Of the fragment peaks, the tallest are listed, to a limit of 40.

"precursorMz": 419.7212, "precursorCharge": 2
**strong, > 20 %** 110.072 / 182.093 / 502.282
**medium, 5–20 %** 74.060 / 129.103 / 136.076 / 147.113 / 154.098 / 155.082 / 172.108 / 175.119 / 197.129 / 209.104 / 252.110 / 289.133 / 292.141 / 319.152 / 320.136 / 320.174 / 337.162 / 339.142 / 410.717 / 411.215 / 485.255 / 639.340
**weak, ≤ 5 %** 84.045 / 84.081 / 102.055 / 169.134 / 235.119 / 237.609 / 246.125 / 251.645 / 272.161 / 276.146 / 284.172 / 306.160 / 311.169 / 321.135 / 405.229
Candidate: QAHPVMR
Chance of being right: 99%
Modifications: none
Chemical formula: C35H59N13O9S
Monoisotopic mass: 837.4279 Da
Error: -0.1 ppm
Intensity explained: 72%
Cleavages seen: 5 of 6
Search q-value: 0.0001
Protein: RRP12-like protein (RRP12, Q5JTH9)
Taxon: Homo sapiens
Residues whose order the peaks leave open: Q1-A2
Peak annotations: imm. H 110.07; y_4 502.28; b_2-H2O 182.09; y_1 175.12; y_5 639.34; b_3-NH3 320.14; b_3-H2O 319.15; y_5++ 320.17; y_2-NH3 289.13; y_4-NH3 485.26; precursor-H2O++ 410.72; internal-AH 209.10; a_2 172.11; internal-PV 197.13; b_3 337.16; y_3 405.23; internal-PV-CO 169.13; imm. Q-NH3 84.05; y_2 306.16; y_4++ 251.65; internal-HP 235.12

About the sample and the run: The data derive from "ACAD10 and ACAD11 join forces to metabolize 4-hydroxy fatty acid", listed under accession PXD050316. The sample comes from Homo sapiens. Recorded for this sample: material: cell lysate affinity pull-down; extract: anti-HA pull-down. Proteins were subjected to digestion with trypsin. The spectra come from Orbitrap Fusion Lumos, and fragmentation was by HCD.